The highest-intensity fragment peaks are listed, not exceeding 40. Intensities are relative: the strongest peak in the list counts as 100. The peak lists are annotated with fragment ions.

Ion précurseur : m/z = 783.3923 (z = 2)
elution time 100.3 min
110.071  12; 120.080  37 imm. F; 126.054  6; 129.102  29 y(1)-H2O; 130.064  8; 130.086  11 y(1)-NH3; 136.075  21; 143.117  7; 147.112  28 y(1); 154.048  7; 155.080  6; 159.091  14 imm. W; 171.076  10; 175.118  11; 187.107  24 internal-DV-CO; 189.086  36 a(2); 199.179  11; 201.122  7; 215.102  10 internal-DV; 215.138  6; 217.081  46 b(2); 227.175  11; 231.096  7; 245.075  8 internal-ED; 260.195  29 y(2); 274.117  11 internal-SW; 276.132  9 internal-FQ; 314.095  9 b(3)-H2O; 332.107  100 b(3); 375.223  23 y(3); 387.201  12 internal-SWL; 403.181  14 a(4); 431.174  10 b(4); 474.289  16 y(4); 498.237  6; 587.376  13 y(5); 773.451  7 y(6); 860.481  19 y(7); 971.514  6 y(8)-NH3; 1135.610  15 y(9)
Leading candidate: SEDVFQSWLVDLK - confident, 99%
Modifications: none
Mass error: -4.6 ppm
Intensity explained: 80%
Cleavages seen: 10 of 12
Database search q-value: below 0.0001
Source protein: Putative Peptidylprolyl isomerase (NITMOv2_4629, A0A0K2GJ80)
Location: 304-316
Taxon: Nitrospira moscoviensis
Precursor neutral mass: 1564.770 Da
Order not shown by the fragments: S1-E2, F5-Q6

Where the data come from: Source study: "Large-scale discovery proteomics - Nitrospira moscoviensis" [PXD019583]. This one is from Nitrospira moscoviensis. Sample conditions: run type: fraction series; strain: M-1; genome: NZ_CP011801.1; material: cells; medium: NOB mineral salts medium with nitrite; setting: membrane bioreactor, steady state; extract: soluble protein fraction, high pH reversed-phase fractionated; fraction: high pH fraction 6. Proteolysis was carried out with trypsin. The instrument was Q Exactive.